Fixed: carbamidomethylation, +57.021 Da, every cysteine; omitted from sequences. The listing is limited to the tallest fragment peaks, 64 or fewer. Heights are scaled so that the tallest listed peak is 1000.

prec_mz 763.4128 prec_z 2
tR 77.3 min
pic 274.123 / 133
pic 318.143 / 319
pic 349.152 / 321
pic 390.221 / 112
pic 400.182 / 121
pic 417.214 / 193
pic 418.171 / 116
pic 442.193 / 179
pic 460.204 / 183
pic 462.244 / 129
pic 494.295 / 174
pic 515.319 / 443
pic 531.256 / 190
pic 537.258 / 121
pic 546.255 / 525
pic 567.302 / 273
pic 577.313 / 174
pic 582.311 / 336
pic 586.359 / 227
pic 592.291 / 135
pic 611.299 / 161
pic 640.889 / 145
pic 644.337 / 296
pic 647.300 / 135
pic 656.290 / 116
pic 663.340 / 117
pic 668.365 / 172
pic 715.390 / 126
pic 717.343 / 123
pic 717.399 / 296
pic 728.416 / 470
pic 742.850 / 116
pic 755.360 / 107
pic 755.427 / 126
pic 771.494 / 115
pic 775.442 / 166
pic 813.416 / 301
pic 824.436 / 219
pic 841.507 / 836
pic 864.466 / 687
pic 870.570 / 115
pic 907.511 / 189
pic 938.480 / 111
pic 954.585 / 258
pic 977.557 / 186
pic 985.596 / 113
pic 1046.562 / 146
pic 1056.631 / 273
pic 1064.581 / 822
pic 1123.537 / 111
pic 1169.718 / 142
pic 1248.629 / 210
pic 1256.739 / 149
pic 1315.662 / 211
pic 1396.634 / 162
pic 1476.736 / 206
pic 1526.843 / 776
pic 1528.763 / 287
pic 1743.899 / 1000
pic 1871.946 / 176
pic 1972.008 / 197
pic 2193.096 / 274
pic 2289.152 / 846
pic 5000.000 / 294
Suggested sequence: NAYISIFMAPSIAK 0.99
PTMs: none
Molecular formula: C71H112N16O19S
Explained intensity: 22%
Bond coverage: 7 of 13
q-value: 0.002
Neutral mass: 1524.811 Da
Stretches of unproven order: N1-Y3, P10-K14
Peak assignments: 515.319 is y5+, 586.359 is y6+, 717.399 is y7+, 864.466 is y8+, 977.557 is y9+, 1064.581 is y10+, 349.152 is b3+, 1046.562 is y10-H2O+, 531.256 is b5-H2O+, 644.337 is b6-H2O+

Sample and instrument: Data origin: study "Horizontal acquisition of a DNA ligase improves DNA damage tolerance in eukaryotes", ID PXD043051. The analysed material came from Adineta vaga. Conditions of this sample: material: whole animal soluble protein extract. Digestion was done with trypsin. Run on timsTOF Pro.